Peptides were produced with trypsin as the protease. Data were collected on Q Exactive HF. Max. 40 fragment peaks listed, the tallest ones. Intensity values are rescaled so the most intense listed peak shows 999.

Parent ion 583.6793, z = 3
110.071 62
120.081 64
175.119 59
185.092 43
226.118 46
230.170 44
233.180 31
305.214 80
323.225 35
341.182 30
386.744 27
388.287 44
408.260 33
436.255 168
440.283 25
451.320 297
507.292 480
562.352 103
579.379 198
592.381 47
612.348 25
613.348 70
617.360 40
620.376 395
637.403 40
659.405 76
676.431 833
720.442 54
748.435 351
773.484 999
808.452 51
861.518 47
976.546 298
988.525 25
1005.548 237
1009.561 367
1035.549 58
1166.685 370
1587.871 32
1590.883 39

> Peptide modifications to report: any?
Yes (a TMTpro tag on the N-terminus and a TMTpro tag on K10).

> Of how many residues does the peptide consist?
It contains 10 residues.

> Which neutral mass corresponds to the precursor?
Neutral mass = 3 × (m/z − 1.00728) = 1748.016 Da.

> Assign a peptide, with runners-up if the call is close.
(tmtpro)-MALQLDPPQK(tmtpro)
Est. probability: 99%

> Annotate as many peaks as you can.
ion	m/z
y4+	773.48
y3+	676.43
b2+	507.29
b3+	620.38
b4+	748.44
b6+	976.55
y1+	451.32
y2+	579.38
b1+	436.26
y2-NH3+	562.35
cleaved tag	305.21
y3-NH3+	659.41
a4+	720.44
a3+	592.38
b5+	861.52
int PQ	226.12
a1+	408.26

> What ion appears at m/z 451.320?
m/z 451.320 represents y1+, namely the last residue (K), charge 1+.

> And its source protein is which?
Diacylglycerol kinase (Dgkd, A0ABK0M875), residues 1128 to 1137; the same sequence is also encoded elsewhere (other genes: 1).

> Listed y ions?
y1, y2, y3 and y4.

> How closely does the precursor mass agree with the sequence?
Error in ppm: +0.5 (calculated m/z 583.6790).